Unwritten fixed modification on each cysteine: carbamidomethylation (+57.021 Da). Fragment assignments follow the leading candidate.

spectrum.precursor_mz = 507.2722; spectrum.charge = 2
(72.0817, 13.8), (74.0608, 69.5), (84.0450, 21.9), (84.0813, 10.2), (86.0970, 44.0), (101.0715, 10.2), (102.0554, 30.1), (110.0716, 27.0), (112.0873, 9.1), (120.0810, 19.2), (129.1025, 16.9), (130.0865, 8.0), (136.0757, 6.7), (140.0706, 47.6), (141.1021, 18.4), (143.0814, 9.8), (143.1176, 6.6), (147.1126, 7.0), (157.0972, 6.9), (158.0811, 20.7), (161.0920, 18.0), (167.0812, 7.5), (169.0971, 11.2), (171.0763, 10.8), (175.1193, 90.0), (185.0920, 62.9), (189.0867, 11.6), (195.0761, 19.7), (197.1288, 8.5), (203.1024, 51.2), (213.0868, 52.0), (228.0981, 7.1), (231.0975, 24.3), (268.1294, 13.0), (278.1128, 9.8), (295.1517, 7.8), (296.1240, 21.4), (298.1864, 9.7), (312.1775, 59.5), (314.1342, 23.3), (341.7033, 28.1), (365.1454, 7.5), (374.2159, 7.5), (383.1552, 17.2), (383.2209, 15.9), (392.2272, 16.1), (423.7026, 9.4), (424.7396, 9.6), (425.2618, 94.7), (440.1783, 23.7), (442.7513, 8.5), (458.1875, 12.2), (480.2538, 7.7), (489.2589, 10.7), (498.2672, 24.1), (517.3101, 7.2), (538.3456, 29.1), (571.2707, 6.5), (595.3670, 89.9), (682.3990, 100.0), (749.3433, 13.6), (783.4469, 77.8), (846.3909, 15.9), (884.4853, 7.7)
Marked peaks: 175.1193: y1, 312.1775: y2, 425.2618: y3, 538.3456: y4, 595.3670: y5, 298.1864: y5(2+), 682.3990: y6, 341.7033: y6(2+), 783.4469: y7, 392.2272: y7(2+), 442.7513: y8(2+), 231.0975: b2, 295.1517: y2-17, 383.2209: y7-18(2+), 213.0868: b2-18, 314.1342: b3-18, 458.1875: b5-18, 571.2707: b6-18, 102.0554: a1, 203.1024: a2, 498.2672: precursor-18(2+), 161.0920: TS-28 internal, 171.0763: TS-18 internal, 189.0867: TS internal, 74.0608: imm T, 84.0450: imm E-18, 86.0970: imm L/I, 110.0716: imm H, 112.0873: imm R-17
Interpretation: ETTSGILHR
ID confidence: near certain
Mass error: -0.3 ppm; Matched intensity: 68%; Cleavages seen: 8 of 8; Source protein: ATP-dependent 6-phosphofructokinase (pfkA, Q1CYM6); Protein's organism: Myxococcus xanthus; Neutral mass: 1012.530 Da; Order taken from the database: none

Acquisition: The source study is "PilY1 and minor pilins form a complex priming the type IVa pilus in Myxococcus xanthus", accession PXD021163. The sample material stems from Myxococcus xanthus DK 1622. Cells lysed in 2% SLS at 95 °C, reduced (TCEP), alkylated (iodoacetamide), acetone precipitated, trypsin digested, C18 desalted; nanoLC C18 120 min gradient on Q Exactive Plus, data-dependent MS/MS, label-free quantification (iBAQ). Recorded for this sample: strain: DK1622 derivative. Enzyme used for proteolysis: trypsin.